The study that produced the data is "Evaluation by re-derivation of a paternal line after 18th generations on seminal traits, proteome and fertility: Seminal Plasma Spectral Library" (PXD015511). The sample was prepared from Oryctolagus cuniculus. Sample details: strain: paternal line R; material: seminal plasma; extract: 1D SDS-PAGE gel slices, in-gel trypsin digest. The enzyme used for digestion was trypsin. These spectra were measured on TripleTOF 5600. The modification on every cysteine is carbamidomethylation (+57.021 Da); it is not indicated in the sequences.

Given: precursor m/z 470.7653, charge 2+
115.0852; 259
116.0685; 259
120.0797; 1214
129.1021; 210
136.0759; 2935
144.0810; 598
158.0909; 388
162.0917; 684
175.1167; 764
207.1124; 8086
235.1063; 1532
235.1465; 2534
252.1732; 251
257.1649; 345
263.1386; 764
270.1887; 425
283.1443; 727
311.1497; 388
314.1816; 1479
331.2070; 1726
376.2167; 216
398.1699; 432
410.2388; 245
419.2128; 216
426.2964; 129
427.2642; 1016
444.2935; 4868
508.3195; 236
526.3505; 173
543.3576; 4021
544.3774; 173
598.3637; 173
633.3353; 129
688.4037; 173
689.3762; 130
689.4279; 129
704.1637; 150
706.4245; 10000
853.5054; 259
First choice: SFYVLGVR (confidence 0.99)
Mods: none | Molecular formula: C45H69N11O11 | Mass error: -1.9 ppm | Matched intensity: 82% | From protein: Dipeptidase (DPEP2, A0A5F9CX21) | Residues: 202-209 | Taxon: Oryctolagus cuniculus | Stretches of unproven order: G6-V7
Peak labels:
mz,ion
120.0797,imm(F)
136.0759,imm(Y)
158.0909,y1-NH3
175.1167,y1
207.1124,a2
235.1063,b2
257.1649,y2-NH3
263.1386,YV internal
314.1816,y3-NH3
331.2070,y3
398.1699,b3
427.2642,y4-NH3
444.2935,y4
543.3576,y5
706.4245,y6
853.5054,y7